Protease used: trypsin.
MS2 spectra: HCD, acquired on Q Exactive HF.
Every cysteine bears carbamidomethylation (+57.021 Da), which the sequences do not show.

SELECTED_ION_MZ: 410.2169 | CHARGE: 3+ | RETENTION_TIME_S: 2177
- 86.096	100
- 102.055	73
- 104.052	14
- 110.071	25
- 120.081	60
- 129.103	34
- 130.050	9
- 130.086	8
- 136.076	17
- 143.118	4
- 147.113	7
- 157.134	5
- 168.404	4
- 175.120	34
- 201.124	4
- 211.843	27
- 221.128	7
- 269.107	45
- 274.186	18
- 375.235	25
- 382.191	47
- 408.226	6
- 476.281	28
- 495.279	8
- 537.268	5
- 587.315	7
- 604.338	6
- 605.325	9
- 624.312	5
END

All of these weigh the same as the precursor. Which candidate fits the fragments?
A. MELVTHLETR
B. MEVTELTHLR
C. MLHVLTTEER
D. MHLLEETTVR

D = MHLLEETTVR. How many b and y ions match? 1 for A, 1 for B, 2 for C and 9 for D.

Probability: 99%
Peak annotations: y(1)+ = 175.120, y(2)+ = 274.186, y(3)+ = 375.235, y(4)+ = 476.281, y(5)+ = 605.325, b(2)+ = 269.107, b(3)+ = 382.191, b(4)+ = 495.279, b(5)+ = 624.312, y(5)-H2O+ = 587.315, int. TV = 201.124, imm(L/I) = 86.096, imm(E) = 102.055, imm(M) = 104.052, imm(H) = 110.071